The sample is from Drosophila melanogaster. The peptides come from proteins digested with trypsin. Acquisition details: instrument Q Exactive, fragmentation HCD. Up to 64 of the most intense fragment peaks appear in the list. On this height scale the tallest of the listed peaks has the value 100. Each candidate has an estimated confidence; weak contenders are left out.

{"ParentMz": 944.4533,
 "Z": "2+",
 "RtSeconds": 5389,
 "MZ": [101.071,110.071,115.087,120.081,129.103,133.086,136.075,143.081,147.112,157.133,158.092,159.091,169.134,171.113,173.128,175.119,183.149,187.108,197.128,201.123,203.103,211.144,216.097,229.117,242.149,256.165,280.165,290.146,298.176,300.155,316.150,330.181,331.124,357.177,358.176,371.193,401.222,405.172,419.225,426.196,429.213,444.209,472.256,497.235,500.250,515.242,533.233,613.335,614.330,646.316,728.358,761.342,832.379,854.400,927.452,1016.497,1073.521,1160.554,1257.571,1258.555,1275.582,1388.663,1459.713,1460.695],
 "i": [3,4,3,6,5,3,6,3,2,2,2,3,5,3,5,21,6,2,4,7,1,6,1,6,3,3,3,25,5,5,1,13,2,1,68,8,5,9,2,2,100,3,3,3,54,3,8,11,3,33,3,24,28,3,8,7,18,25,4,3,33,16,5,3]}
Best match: (-17.03)-QFVAALDSGALADLQDDR
Probability: 99%
Modified residues: cyclisation to pyroglutamate on the N-terminus
Elemental formula: C81H126N22O30
Mass error: -4.8 ppm
Matched intensity: 87%
Bond coverage: 14 of 17
Source protein: Transient receptor potential cation channel protein painless (pain, Q9W0Y6)
Taxon: Drosophila melanogaster
Neutral mass: 1886.892 Da
Peak annotations: 101.071 [imm(Q)], 115.087 [internal-AA-CO], 120.081 [imm(F)], 143.081 [internal-AA], 158.092 [y1-NH3], 171.113 [internal-VA], 175.119 [y1], 201.123 [internal-LD-CO], 216.097 [internal-SGA], 229.117 [internal-LD], 242.149 [internal-LQ], 256.165 [internal-AAL], 290.146 [y2], 300.155 [internal-ALD], 316.150 [internal-LDS], 330.181 [a3], 331.124 [internal-DSGA], 357.177 [internal-DLQ], 358.176 [b3], 371.193 [internal-AALD], 405.172 [y3], 429.213 [b4], 472.256 [a5], 500.250 [b5], 533.233 [y4], 613.335 [b6], 646.316 [y5], 728.358 [b7], 761.342 [y6], 832.379 [y7], 854.400 [b9-H2O], 927.452 [y8-H2O], 1016.497 [y9], 1073.521 [y10], 1160.554 [y11], 1257.571 [y12-H2O], 1258.555 [y12-NH3], 1275.582 [y12], 1388.663 [y13], 1459.713 [y14]